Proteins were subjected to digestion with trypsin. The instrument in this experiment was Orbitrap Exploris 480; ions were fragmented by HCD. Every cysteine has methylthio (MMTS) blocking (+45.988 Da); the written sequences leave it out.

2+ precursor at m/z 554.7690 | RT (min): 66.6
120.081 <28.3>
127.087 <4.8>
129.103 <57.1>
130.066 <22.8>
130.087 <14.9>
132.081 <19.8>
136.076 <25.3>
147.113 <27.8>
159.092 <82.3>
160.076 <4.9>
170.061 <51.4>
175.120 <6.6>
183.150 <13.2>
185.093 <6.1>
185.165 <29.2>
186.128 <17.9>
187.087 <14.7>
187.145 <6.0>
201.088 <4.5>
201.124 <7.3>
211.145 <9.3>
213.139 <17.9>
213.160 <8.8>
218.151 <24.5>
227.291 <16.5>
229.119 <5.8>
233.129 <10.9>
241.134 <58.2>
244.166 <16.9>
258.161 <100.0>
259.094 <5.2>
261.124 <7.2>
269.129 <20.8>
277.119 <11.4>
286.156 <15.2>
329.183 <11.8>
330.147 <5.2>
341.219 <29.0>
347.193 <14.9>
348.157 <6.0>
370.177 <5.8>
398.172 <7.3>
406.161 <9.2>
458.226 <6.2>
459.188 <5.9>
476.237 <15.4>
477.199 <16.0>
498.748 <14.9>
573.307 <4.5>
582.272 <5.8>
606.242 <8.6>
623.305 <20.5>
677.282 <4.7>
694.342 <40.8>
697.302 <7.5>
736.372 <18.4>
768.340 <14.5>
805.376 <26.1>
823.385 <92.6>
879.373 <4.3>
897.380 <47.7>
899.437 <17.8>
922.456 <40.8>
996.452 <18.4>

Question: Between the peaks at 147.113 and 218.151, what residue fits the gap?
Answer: Gap of 71.038 observed, consistent with residue mass 71.037 for alanine (A).

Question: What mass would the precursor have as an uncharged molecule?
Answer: First m/z − 1.00728, then × 2: 1107.523 Da.

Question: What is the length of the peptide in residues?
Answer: Residues: 9.

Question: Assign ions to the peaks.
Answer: 147.11 = y1, 218.15 = y2, 347.19 = y3, 476.24 = y4, 623.31 = y5, 694.34 = y6, 823.39 = y7, 922.46 = y8, 286.16 = b2, 129.10 = y1-H2O, 130.09 = y1-NH3, 201.12 = y2-NH3, 329.18 = y3-H2O, 458.23 = y4-H2O, 805.38 = y7-H2O, 258.16 = a2, 201.09 = internal EA, 229.12 = internal VE, 259.09 = internal EE, 277.12 = internal FE, 330.15 = internal EAF-H2O, 348.16 = internal EAF, 406.16 = internal FEE, 477.20 = internal EAFE, 120.08 = Imm-F, 159.09 = Imm-W

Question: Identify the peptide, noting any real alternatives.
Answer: WVEAFEEAK
Confidence in the match: 99%

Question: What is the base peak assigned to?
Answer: What appears at m/z 258.161 is a2, namely the first 2 residues (WV), charge 1+, minus CO.

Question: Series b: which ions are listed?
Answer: b2.